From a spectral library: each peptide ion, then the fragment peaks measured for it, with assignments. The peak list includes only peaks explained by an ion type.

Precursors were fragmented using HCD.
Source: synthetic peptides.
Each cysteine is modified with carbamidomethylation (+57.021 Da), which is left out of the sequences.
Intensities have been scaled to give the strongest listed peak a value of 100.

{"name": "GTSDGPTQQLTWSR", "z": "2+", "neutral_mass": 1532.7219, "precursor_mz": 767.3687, "mz": [758.364,549.278,790.421,587.304,558.793,448.230,262.151,1116.580,662.362,688.334,1001.516,1173.600,918.479,644.818,679.328,985.459,242.150,400.146,175.119,228.098,343.125,1288.631,361.135,726.307,418.157,744.315,1019.528,967.449,159.077,1068.496,872.376,1086.512,1272.587,1254.575,598.245,1375.665,854.367,578.795,616.257,501.262,578.298,738.858], "int": [100,83,78,65,60,59,58,55,54,53,44,39,31,24,21,19,18,16,16,14,14,14,14,13,13,12,12,11,11,10,10,9,9,8,8,7,7,6,6,6,6,5], "annotation": ["prec-H2O++","y4","y6","y10++","y9++","y3","y2","y9","y5","y12++","y8-H2O","y10","y7","y11++","y12-H2O++","b10","internal QL","b5-H2O","y1","b3-H2O","b4-H2O","y11","b4","b8-H2O","b5","b8","y8","b10-H2O","b2","b11-H2O","b9","b11","b12","b12-H2O","b7-H2O","y12","b9-H2O","y10-NH3++","b7","y8-H2O++","y10-H2O++","y13++"]}
Reliability: almost certain, 99%

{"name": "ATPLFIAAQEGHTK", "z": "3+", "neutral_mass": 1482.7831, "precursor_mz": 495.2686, "mz": [437.907,656.357,173.092,145.097,489.266,551.289,647.352,211.144,841.417,358.213,607.832,183.149,571.284,471.590,442.241,770.379,471.300,699.343,613.374,1101.568,477.754,248.161], "int": [100,63,17,12,11,7,4,3,3,3,3,2,2,2,2,2,2,2,1,1,1,1], "annotation": ["y12+++","y12++","b2","a2","prec-H2O+++","y10++","y12-H2O++","internal PL","y8","internal PLF","y11++","internal PL-CO","y5","y13+++","y4","y7","internal PLFI","y6","internal PLFIAA","y10","y9++","y2"]}
Reliability: almost certain, 99%

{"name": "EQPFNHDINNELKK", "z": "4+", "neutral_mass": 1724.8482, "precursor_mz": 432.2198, "mz": [490.256,240.098,129.102,686.354,367.944,612.820,457.906,368.195,147.113,611.258,408.882,429.756,745.420,258.108,388.291,631.377,487.268,677.842,130.086,555.799,120.081,241.082,275.207,604.309], "int": [100,21,9,8,7,7,6,6,5,5,4,4,4,4,4,3,3,3,3,3,2,2,2,2], "annotation": ["y12+++","b2-H2O","y1-H2O","y11++","y12++++","y10++","y11+++","y12++++ isotope","y1","internal PFNHD","y10+++","y7++","y6","b2","y3","y5","y8++","y11-NH3++","y1-NH3","y9++","imm F","b2-NH3","y2","y10-NH3++"]}
Reliability: almost certain, 99%